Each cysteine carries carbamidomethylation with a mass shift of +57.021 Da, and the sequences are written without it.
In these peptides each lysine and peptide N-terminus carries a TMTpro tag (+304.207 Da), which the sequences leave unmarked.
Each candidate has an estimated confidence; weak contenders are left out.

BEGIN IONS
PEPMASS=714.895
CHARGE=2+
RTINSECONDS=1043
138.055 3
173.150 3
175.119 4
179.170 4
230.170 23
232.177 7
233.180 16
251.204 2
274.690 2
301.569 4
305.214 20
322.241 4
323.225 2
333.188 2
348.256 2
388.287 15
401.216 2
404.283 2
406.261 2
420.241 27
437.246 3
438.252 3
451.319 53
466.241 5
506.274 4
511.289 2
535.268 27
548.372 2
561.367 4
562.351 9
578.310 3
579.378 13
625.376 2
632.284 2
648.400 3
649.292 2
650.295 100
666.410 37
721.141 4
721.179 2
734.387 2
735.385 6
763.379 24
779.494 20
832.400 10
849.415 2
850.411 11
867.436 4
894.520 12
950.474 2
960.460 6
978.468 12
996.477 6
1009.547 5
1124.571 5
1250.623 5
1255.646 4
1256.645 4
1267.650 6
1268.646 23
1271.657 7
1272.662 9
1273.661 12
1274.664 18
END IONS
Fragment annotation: 451.319 [y1] | 579.378 [y2] | 666.410 [y3] | 779.494 [y4] | 894.520 [y5] | 1009.547 [y6] | 420.241 [b1] | 535.268 [b2] | 650.295 [b3] | 763.379 [b4] | 850.411 [b5] | 978.468 [b6] | 561.367 [y2-H2O] | 562.351 [y2-NH3] | 648.400 [y3-H2O] | 632.284 [b3-H2O] | 832.400 [b5-H2O] | 960.460 [b6-H2O] | 735.385 [a4] | 950.474 [a6] | 305.214 [cleaved tag]
Peptide: DDDISQK [0.99]
Calculated mass: 1427.7753 Da | Explained intensity: 63% | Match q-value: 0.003 | Neutral mass: 1427.775 Da

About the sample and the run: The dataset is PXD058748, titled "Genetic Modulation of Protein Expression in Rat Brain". The sample material stems from Rattus norvegicus. Sample details: material: whole brain. Digestion enzyme: trypsin. Fragmentation was carried out by HCD, with Orbitrap Fusion as the instrument.